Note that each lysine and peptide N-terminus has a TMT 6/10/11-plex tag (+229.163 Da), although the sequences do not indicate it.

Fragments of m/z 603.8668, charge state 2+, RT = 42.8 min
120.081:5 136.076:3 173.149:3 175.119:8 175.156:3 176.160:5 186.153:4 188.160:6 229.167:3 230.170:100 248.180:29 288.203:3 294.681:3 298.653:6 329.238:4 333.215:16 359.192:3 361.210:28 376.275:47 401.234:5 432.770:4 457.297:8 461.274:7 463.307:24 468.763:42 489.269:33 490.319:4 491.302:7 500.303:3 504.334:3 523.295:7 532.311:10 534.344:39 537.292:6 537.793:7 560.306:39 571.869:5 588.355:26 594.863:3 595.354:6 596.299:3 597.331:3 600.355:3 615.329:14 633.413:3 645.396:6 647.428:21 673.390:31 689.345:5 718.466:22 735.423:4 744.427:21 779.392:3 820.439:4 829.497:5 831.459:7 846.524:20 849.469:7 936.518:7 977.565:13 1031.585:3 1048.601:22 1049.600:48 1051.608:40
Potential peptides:
1) MQAIASK (very strong, 99%)
Chemical formula: C47[13C]8H97N11[15N]2O14S | Calculated monoisotopic mass: 1205.7208 Da | Precursor error: -1.4 ppm | Cleavages seen: 6 of 6 | Source protein: Eukaryotic translation initiation factor 4G1, isoform B (eIF4G1, A8DZ29) | Protein positions: 1220-1226 | Precursor neutral mass: 1205.719 Da | Order not fixed by the main ion series: none
Fragment assignments:
376.275,y1+
463.307,y2+
534.344,y3+
647.428,y4+
718.466,y5+
846.524,y6+
361.210,b1+
489.269,b2+
560.306,b3+
673.390,b4+
744.427,b5+
831.459,b6+
829.497,y6-NH3+
333.215,a1+
461.274,a2+
532.311,a3+
645.396,a4+
594.863,precursor-H2O++
595.354,precursor-NH3++
230.170,cleaved tag

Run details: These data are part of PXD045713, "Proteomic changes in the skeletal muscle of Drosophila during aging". The sample comes from Drosophila melanogaster. Experimental condition: run type: fraction series; strain: w1118; material: thorax (skeletal muscle), male; mixed conditions: age 1 week and 8 weeks; fraction: 6. The peptides result from digestion with trypsin. Instrument: Orbitrap Fusion (fragmentation by HCD).